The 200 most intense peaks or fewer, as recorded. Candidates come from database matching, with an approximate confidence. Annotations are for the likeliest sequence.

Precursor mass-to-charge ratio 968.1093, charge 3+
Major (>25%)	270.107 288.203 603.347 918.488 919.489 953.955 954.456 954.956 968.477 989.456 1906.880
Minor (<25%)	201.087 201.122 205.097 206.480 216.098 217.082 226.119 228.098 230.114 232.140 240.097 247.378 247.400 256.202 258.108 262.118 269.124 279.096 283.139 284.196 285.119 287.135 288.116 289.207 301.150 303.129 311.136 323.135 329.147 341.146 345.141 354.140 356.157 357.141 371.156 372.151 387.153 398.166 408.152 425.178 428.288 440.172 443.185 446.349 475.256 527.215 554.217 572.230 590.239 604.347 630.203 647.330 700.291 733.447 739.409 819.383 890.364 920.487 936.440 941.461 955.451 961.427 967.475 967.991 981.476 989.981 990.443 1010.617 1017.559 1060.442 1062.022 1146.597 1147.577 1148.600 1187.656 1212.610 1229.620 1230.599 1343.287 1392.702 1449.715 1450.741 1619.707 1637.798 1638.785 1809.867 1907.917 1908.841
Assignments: no ion series assigned
Rank 1: no confident match

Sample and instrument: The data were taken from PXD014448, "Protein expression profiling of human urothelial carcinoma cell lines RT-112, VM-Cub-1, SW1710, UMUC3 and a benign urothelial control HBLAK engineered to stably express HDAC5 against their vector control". The sample was obtained from Homo sapiens. Sample details: strain: VM-CUB-1; material: cultured cells; genotype: empty vector control; health: urothelial carcinoma; medium: DMEM GlutaMAX with 10% fetal calf serum. Cleavage enzyme: trypsin. The fragmentation method was HCD, and the measurements were made on Q Exactive.